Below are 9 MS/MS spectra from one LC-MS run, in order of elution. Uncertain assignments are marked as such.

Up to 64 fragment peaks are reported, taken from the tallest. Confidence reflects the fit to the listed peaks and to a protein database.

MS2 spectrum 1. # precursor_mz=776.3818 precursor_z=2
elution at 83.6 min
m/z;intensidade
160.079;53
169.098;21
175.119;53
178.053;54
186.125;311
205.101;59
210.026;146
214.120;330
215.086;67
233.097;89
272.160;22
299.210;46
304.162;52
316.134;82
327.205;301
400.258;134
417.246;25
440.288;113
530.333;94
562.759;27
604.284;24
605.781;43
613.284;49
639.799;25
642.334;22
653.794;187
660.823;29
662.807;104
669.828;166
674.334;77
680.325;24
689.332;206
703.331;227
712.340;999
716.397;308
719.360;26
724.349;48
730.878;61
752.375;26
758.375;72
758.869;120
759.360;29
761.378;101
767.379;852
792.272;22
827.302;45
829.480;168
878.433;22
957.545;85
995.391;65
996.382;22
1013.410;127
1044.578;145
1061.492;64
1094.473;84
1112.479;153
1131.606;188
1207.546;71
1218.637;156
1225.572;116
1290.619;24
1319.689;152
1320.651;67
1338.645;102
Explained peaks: 186.125 a2, 214.120 b2, 299.210 a3, 327.205 b3, 400.258 y4, 440.288 b4, 604.284 y12-18^2, 613.284 y12^2, 660.823 y13-18^2, 669.828 y13^2, 674.334 y7, 719.360 y14^2, 767.379 parent-18^2, 827.302 y8, 878.433 b8, 995.391 y10-18, 996.382 y10-17, 1013.410 y10, 1094.473 y11-18, 1112.479 y11, 1207.546 y12-18, 1225.572 y12, 1320.651 y13-18, 1338.645 y13
Top hit: NVLIVSVDGGC[Carbamidomethyl]PGVK and a potassium ion in place of a proton (+37.956 Da), position not fixed by the fragments
P(correct): 90%
Not ruled out: nothing close
Likely interfering peptide: MTTSSSQLGELIER (2+), giving 175.119 y1, 233.097 b2, 304.162 y2, 417.246 y3, 530.333 y4, 716.397 y6, 829.480 y7, 1131.606 y10, 1218.637 y11

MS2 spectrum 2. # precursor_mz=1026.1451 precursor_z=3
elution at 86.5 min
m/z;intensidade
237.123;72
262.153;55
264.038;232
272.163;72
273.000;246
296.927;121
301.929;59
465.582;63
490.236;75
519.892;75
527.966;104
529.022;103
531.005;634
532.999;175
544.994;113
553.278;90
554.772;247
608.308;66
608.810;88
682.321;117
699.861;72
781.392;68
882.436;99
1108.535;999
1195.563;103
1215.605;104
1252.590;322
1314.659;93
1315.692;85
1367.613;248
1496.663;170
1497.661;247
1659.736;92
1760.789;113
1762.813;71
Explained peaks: 262.153 y2, 272.163 b3, 490.236 b5, 553.278 y4, 554.772 y9^2, 608.308 b12^2, 608.810 b12^2+i, 682.321 y5, 699.861 b14-17^2, 781.392 y6, 882.436 y7, 1108.535 y9, 1195.563 y10, 1215.605 b12, 1252.590 y11, 1367.613 y12, 1496.663 y13, 1497.661 y13+i, 1659.736 y14, 1760.789 y15
Top hit: SLAM[Oxidation]AKPLSDGQVTYEDGSPETVEQYSR selected as M+2
P(correct): 98%
Not ruled out: nothing close
Modified residues: oxidation on M4; Bond coverage: 15 of 27

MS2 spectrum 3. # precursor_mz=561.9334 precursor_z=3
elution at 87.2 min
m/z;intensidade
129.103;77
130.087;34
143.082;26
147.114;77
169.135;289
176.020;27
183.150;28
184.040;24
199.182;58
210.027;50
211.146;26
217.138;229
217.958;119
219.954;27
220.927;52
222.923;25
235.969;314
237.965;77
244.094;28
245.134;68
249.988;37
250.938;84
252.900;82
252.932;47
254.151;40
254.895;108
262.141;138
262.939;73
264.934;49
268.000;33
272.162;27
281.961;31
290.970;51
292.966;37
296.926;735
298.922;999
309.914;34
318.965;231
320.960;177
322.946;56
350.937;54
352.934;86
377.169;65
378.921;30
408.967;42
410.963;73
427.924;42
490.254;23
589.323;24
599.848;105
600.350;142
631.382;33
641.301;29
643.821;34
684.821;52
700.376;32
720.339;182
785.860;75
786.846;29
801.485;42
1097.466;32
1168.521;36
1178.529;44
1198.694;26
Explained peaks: 129.103 y1-18, 130.087 y1-17, 147.114 y1, 217.138 a2, 245.134 b2, 262.141 y2, 377.169 y3, 490.254 y4, 589.323 y5, 641.301 y12^2, 684.821 y13^2, 720.339 y14^2, 785.860 y15^2, 1168.521 y11
Top hit: LMASLAAQDGDVIDDK plus a sodium ion in place of a proton (+21.982 Da), site not determined
P(correct): 90%
Not ruled out: nothing close

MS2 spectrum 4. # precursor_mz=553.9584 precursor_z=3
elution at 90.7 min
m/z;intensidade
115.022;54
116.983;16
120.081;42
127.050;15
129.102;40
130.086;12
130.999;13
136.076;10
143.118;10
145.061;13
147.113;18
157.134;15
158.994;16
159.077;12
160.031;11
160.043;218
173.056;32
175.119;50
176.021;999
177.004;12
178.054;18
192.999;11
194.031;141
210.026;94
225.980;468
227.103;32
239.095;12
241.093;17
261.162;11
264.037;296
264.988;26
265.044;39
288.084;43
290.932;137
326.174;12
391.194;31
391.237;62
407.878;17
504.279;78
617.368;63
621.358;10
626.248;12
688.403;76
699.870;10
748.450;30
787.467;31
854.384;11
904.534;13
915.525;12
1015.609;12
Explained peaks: 145.061 a2, 173.056 b2, 175.119 y1, 391.194 y3, 504.279 y4, 617.368 y5, 626.248 b7-18, 688.403 y6, 787.467 y7, 915.525 y8
Top hit: GDTGSPEVQVAILSER selected as M+2
P(correct): 90%
Not ruled out: nothing close
Modified residues: none; Bond coverage: 8 of 15

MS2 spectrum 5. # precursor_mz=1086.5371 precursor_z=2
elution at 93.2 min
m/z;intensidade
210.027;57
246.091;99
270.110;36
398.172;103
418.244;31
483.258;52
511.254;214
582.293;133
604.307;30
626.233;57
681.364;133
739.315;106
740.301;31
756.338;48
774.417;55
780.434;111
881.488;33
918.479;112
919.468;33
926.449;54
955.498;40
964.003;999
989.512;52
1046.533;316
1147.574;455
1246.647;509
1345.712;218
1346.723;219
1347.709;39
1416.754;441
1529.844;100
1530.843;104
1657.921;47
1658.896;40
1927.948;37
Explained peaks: 246.091 b2, 270.110 PN[Deamidated]G internal, 398.172 PN[Deamidated]GQ internal, 418.244 y4, 511.254 PN[Deamidated]GQI internal, 582.293 PN[Deamidated]GQIA internal, 604.307 y6, 626.233 b6-17, 739.315 b7-17, 756.338 b7, 774.417 y8, 918.479 y10, 926.449 b9, 955.498 y21-17^2, 964.003 y21^2, 989.512 y11, 1046.533 y12, 1147.574 y13, 1246.647 y14, 1345.712 y15, 1346.723 y15+i, 1416.754 y16, 1529.844 y17, 1530.843 y17+i, 1657.921 y18
Top hit: MNPN[Deamidated]GQIAVVTGAGSGLGEATAR
P(correct): 95%
Not ruled out: nothing close
Modified residues: deamidation on N4; Bond coverage: 13 of 22

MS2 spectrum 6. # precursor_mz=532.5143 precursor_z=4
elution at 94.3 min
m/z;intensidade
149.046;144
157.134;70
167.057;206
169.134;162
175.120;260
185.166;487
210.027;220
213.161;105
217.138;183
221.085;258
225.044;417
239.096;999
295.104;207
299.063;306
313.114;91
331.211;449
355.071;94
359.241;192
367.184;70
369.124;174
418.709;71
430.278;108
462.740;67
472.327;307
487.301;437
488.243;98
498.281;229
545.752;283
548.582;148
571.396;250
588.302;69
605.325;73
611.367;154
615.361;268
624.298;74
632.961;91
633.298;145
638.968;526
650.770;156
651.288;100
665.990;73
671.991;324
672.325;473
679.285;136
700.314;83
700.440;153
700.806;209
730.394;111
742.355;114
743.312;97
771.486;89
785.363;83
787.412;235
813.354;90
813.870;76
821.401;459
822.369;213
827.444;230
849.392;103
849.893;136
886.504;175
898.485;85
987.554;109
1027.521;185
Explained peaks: 175.120 y1, 185.166 a2, 213.161 b2, 331.211 y3, 430.278 y4, 462.740 y10^2, 487.301 y5, 548.582 y16^3, 615.361 y7, 638.968 y19^3, 671.991 y20^3, 672.325 y20^3+i, 730.394 y8, 785.363 b15^2, 787.412 y9, 813.354 y16-18^2, 813.870 y16-17^2, 822.369 y16^2, 849.392 b17^2, 849.893 b17^2+i
Top hit: IVGTIPNMPEIHGDGAGVGVR with a calcium ion in place of two protons (+37.947 Da) (unlocalised)
P(correct): 90%
Not ruled out: nothing close

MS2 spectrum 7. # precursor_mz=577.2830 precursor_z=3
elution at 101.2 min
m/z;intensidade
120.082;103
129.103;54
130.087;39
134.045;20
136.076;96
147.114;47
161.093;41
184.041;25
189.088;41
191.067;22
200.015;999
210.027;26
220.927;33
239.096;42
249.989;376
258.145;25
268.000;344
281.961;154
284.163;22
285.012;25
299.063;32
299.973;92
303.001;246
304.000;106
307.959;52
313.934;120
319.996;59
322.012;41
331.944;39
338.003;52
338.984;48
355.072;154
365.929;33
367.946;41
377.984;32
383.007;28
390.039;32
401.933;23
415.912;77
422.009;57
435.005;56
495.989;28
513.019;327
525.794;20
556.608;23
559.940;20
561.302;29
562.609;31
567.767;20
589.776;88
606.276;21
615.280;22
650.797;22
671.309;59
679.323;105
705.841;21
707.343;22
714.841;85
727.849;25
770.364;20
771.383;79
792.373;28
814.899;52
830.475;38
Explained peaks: 129.103 y1-18, 130.087 y1-17, 136.076 Y immonium, 147.114 y1, 161.093 a2, 189.088 b2, 258.145 y2-18, 284.163 b3-18, 679.323 y12^2, 705.841 y13-18^2, 714.841 y13^2, 771.383 y14^2, 814.899 y15^2
Top hit: TSLAPGSQVVAEYLEK with a calcium ion in place of two protons (+37.947 Da) (unlocalised)
P(correct): 40%
Not ruled out: nothing close

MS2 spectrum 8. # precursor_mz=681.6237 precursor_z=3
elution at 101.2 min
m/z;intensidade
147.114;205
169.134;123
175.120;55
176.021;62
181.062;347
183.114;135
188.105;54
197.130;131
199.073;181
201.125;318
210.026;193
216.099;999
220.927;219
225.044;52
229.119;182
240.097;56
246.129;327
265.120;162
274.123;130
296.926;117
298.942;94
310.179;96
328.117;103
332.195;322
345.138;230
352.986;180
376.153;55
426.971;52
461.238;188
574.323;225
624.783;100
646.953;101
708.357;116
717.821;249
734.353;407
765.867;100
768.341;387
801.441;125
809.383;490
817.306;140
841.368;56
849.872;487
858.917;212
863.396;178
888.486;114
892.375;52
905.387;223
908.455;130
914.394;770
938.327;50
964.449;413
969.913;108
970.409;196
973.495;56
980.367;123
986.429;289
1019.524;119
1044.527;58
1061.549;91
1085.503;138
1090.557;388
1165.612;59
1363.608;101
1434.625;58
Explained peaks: 147.114 y1, 188.105 a2, 199.073 b2-17, 201.125 y2-17, 216.099 b2, 246.129 C[Carbamidomethyl]L-28 internal, 265.120 YT internal, 274.123 C[Carbamidomethyl]L internal, 328.117 b3-17, 332.195 y4, 345.138 b3, 461.238 y5, 574.323 y6, 717.821 y13^2, 734.353 y7, 768.341 y14^2, 817.306 b7, 841.368 y15-17^2, 849.872 y15^2, 863.396 y8, 905.387 y16-18^2, 914.394 y16^2, 964.449 y9, 969.913 y17-17^2, 970.409 y17-17^2+i, 980.367 b8, 1434.625 y13
Top hit: SQEYTADYVTEC[Carbamidomethyl]LEGGAK, carrying a sodium ion in place of a proton (+21.982 Da) at an undetermined site
P(correct): 90%
Not ruled out: nothing close

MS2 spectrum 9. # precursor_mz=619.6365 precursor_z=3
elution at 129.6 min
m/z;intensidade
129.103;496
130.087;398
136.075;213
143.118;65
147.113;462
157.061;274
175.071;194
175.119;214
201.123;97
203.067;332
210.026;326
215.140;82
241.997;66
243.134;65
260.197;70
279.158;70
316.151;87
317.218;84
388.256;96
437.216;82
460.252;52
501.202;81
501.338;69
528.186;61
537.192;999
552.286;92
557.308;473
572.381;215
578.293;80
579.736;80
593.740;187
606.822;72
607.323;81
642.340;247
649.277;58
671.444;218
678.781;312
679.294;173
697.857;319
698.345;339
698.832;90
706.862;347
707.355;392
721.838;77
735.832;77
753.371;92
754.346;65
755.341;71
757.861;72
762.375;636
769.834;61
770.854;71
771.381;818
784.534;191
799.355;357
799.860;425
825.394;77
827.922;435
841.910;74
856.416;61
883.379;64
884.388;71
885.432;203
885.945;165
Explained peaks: 129.103 y1-18, 130.087 y1-17, 147.113 y1, 175.071 a2, 203.067 b2, 215.140 IE-28 internal, 243.134 IE internal, 260.197 y2, 316.151 b3, 317.218 y3, 388.256 y4, 460.252 y9-18^2, 501.338 y5, 552.286 y16^3, 572.381 y6, 606.822 y12^2, 607.323 y12^2+i, 642.340 y13^2, 671.444 y7, 697.857 y14-18^2, 698.345 y14-17^2, 706.862 y14^2, 762.375 y15-18^2, 771.381 y15^2, 784.534 y8, 827.922 y16^2, 885.432 y17^2
Top hit: SDIEEAFAGDIVALAGLK with a calcium ion in place of two protons (+37.947 Da); the site is not settled
P(correct): 90%
Not ruled out: nothing close

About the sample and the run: The enzyme used for digestion was trypsin. The spectra were recorded on Q Exactive.